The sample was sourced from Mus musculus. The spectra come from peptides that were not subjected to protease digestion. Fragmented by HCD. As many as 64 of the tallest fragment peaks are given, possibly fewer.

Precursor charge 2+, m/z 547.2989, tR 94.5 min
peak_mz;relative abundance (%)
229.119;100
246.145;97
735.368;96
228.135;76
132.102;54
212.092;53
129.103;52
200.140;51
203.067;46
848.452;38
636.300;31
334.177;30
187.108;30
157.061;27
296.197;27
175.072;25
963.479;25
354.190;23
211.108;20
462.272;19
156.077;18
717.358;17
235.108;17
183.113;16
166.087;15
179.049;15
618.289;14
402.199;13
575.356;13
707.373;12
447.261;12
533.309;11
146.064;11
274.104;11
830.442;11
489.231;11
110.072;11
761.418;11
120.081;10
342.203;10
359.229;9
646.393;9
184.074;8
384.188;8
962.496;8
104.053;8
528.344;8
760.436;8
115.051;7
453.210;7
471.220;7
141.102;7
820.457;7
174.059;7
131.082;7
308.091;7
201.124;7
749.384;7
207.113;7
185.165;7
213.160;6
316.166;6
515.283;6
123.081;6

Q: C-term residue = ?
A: That is leucine or isoleucine (L/I).

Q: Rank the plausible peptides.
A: SDAKSFVLNL
Confidence: 99%
Other contenders: none close

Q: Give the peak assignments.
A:
  132.102 y1
  246.145 y2
  359.229 y3
  203.067 b2
  274.104 b3
  402.199 b4
  489.231 b5
  636.300 b6
  735.368 b7
  848.452 b8
  962.496 b9
  228.135 y2-H2O
  229.119 y2-NH3
  342.203 y3-NH3
  384.188 b4-H2O
  471.220 b5-H2O
  618.289 b6-H2O
  717.358 b7-H2O
  830.442 b8-H2O
  175.072 a2
  707.373 a7
  820.457 a8
  185.165 internal-VL-CO
  200.140 internal-AK
  207.113 internal-SF-CO
  213.160 internal-VL
  235.108 internal-SF
  316.166 internal-SFV-H2O
  334.177 internal-SFV
  447.261 internal-SFVL
  462.272 internal-KSFV
  120.081 imm(F)

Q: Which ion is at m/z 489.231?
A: m/z 489.231 is assigned as b5, that is, the first 5 residues (SDAKS), charge 1+.

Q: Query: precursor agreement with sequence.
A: By calculation the m/z is 547.2980, which means an error of +1.6 ppm.

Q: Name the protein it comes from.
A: Galectin-1 (Lgals1, P16045), residues 26 to 35.